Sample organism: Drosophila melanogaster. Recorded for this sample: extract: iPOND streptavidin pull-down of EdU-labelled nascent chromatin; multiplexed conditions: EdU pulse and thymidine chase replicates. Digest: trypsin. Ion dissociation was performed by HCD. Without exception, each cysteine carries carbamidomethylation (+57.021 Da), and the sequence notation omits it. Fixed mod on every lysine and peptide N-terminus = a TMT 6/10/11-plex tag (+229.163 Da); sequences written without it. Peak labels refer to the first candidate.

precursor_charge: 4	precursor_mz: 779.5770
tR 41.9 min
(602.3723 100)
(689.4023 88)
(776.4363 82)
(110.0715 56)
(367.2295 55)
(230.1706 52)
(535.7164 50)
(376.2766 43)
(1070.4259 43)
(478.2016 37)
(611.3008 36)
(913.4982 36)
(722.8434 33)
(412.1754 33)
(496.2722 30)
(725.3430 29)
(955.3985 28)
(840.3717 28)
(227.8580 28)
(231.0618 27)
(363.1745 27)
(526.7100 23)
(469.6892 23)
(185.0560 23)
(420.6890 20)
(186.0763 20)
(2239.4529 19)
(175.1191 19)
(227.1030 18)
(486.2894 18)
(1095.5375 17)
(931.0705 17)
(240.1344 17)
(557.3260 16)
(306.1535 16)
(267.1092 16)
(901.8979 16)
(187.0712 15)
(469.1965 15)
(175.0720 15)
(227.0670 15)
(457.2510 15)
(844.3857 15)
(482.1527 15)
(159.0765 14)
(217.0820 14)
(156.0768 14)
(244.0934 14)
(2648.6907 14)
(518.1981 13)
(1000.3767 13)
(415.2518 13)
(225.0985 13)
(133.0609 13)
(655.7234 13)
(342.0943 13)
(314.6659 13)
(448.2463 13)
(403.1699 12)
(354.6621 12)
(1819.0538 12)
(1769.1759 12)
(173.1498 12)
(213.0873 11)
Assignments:
y1 +K: 376.2766
y3 +PE: 602.3723
y4 +S: 689.4023
y5 +S: 776.4363
y6 +H: 913.4982
y6^2+: 457.2510
y11^2+: 722.8434
y13^2+ +EN: 844.3857
y14^2+ +D: 901.8979
b1 +H: 367.2295
b2 +E: 496.2722
b3 +D: 611.3008
b3^2+: 306.1535
b4 +N: 725.3430
b4^2+: 363.1745
b5 +D: 840.3717
b5^2+: 420.6890
b6 +D: 955.3985
b6^2+: 478.2016
b7 +D: 1070.4259
b7^2+: 535.7164
y6-18^2+: 448.2463
b4-17^2+: 354.6621
b5-17^2+: 412.1754
b6-18^2+: 469.1965
b6-17^2+: 469.6892
b7-18^2+: 526.7100
int GE-28: 159.0765
int SS: 175.0720
int GE: 187.0712
int HS: 225.0985
int PE: 227.1030
int DD: 231.0618
int DQ: 244.0934
int EH: 267.1092
imm. H: 110.0715
cleaved tag: 230.1706
ID: HEDNDDDQDDENSGEEEHSSPEK
ID confidence: confident, 99%
PTMs: only the fixed ones; Formula: C117[13C]8H185N33[15N]2O58; Calculated mass: 3114.2812 Da; Error: -0.7 ppm; Bonds covered: 15 of 22; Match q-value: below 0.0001; Source protein: Chromosomal protein D1 (D1, P22058); Protein's organism: Drosophila melanogaster